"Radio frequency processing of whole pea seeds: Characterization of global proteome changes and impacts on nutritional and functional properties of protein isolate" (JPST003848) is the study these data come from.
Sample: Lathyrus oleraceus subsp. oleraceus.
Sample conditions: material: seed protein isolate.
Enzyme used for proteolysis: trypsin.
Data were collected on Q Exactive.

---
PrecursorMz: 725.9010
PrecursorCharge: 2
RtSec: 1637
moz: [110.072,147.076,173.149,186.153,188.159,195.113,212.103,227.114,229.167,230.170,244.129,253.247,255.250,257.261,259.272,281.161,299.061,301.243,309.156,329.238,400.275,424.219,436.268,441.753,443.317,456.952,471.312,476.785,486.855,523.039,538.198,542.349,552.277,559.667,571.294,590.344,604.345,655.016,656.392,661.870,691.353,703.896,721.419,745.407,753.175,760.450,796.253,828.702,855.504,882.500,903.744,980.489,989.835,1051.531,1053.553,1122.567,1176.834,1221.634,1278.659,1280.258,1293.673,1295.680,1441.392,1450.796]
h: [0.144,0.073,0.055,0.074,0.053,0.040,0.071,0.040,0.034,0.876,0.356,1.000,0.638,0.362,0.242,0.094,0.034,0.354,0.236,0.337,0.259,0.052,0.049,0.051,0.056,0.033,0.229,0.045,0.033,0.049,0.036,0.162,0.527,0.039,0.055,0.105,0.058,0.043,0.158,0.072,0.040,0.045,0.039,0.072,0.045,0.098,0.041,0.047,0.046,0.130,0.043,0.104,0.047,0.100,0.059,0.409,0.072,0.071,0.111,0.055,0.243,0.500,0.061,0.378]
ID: (tmt)-VAAANSRPPNPQ
Estimated probability: 99%
PTMs: a TMT 6/10/11-plex tag on the N-terminus
Elemental formula: C59[13C]4H104N19[15N]O19
Theoretical neutral mass: 1449.7891 Da
Error: -1.1 ppm
Share of listed intensity explained: 49%
Bonds covered: 8 of 11
Order taken from the database: S6-R7, P8-N10
Annotation: 230.170 is cleaved tag, 552.277 is y5, 1122.567 is y11, 1450.796 is p, 244.129 is y2, 301.243 is a1, 329.238 is b1, 400.275 is b2, 309.156 is internal-PPN, 471.312 is b3, 542.349 is b4, 656.392 is b5, 882.500 is b7-17, 980.489 is y9, 1051.531 is y10, 147.076 is y1, 604.345 is b10^2, 443.317 is a3, 441.753 is b7-17^2, 691.353 is y6-17